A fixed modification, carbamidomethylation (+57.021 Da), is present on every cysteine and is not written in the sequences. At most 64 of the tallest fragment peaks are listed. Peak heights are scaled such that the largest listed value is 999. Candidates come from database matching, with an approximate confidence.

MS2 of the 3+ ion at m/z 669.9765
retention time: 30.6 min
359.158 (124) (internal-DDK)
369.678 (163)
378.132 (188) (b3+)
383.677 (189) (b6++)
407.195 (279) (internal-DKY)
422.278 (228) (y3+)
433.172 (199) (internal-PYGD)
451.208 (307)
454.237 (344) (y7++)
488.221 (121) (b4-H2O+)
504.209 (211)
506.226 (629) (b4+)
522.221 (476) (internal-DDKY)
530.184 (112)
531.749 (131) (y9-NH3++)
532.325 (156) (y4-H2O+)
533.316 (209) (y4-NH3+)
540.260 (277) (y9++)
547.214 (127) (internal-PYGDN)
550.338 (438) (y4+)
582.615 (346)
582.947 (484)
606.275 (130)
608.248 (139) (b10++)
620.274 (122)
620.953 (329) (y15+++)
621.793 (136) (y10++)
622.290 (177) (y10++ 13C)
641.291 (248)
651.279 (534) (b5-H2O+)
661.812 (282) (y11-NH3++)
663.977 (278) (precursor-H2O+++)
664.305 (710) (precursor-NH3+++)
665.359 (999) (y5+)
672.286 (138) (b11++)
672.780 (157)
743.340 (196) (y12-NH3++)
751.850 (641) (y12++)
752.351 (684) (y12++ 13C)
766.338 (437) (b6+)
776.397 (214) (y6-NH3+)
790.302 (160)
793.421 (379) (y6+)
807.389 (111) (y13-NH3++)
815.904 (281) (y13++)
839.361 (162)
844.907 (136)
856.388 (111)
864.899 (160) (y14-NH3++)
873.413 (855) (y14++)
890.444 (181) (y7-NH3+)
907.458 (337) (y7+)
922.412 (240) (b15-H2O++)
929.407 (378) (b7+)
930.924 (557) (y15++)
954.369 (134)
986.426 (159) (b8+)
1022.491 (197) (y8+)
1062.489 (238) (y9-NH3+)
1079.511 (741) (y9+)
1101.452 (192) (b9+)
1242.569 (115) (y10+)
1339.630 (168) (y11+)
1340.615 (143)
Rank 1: FDDKYPYGDNQDQFKK - 0.99
PTMs: none; Chemical formula: C91H126N22O30; Precursor error: +3.3 ppm; Observed mass: 2006.908 Da

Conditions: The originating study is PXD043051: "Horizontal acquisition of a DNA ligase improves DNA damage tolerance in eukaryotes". Sample: Adineta vaga. enzyme=trypsin. What were the spectra measured on? timsTOF Pro.